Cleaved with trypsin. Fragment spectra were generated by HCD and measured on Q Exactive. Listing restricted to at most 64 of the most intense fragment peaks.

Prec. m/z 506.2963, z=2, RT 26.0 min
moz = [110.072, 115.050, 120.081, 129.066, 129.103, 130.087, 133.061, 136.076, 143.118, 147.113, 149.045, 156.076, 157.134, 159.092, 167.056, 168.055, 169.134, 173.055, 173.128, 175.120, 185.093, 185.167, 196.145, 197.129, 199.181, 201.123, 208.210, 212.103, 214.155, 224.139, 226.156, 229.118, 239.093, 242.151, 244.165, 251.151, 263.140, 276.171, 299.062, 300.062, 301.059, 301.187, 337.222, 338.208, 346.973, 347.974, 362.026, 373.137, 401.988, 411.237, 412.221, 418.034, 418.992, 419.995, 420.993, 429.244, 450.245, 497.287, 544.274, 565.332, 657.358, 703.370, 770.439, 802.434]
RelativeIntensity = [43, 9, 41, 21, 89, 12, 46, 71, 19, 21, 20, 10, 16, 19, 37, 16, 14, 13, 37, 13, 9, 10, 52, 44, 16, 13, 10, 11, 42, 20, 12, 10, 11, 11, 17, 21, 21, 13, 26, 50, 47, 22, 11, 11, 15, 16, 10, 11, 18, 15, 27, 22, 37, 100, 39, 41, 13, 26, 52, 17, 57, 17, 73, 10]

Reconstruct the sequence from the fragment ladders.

Neutral mass 1010.578 Da (precursor m/z 506.2963, 2+).

Here is the y series, read from the C-terminus and starting from water plus a proton (19.018):
y1 147.113: +128.095 = K
y2 244.165: +97.052 = P
y3 301.187: +57.022 = G
y4 429.244: +128.057 = Q
y5 544.274: +115.030 = D
y6 657.358: +113.084 = L/I
y7 770.439: +113.081 = L/I
Beyond the last y ion, up to the whole peptide (MH+): 241.15 = a gap that fits L/I + Q (order open)

Result: {241.15}LLDQGPK, incomplete where a mass is shown. Leu and Ile weigh the same, so both are written L.

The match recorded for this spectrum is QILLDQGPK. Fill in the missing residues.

QI accounts for the 241.15 gap (calc. 241.143).
Its calculated mass is 1010.576 Da, and the precursor gives 1010.578.

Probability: 99%
Fragment matches:
- 147.113: y1 +K
- 244.165: y2 +P
- 301.187: y3 +G
- 429.244: y4 +Q
- 544.274: y5 +D
- 657.358: y6 +L
- 770.439: y7 +L
- 242.151: b2 +QI
- 129.103: y1-H2O
- 130.087: y1-NH3
- 226.156: y2-H2O
- 411.237: y4-H2O
- 412.221: y4-NH3
- 224.139: b2-H2O
- 337.222: b3-H2O
- 338.208: b3-NH3
- 565.332: b5-H2O
- 214.155: a2
- 497.287: prec-H2O^2